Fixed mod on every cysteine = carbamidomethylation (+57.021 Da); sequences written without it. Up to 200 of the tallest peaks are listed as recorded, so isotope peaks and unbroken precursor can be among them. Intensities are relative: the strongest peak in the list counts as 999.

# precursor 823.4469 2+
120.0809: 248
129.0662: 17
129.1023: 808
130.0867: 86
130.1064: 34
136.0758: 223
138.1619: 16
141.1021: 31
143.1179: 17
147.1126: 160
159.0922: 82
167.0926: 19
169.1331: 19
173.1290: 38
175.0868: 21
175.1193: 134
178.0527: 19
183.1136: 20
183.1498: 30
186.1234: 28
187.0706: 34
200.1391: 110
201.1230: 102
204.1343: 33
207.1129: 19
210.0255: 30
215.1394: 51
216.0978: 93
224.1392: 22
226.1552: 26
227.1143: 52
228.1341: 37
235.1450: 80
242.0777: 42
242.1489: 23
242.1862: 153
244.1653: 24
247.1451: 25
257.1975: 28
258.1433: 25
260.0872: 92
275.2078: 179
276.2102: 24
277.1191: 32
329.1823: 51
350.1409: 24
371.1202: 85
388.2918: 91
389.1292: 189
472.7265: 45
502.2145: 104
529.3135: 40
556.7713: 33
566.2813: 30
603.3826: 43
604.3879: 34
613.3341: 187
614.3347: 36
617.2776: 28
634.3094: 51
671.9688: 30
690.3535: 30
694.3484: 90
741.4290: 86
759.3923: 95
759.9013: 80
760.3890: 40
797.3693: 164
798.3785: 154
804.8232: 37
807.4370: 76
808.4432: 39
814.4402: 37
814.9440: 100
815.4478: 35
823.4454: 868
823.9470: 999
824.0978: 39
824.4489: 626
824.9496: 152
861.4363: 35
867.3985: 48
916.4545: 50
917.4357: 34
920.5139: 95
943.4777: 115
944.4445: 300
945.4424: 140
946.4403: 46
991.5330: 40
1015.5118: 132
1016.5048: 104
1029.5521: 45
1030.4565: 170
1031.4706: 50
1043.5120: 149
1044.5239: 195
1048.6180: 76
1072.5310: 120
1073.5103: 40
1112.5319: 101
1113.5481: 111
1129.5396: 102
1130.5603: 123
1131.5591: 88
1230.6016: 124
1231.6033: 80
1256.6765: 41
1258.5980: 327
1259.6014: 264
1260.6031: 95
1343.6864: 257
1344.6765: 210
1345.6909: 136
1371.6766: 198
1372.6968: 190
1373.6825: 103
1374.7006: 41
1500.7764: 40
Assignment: unknown

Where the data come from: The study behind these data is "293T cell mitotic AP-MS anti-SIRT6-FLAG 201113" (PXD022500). The sample derives from Homo sapiens. Digestion: trypsin. These are HCD spectra acquired on Q Exactive HF.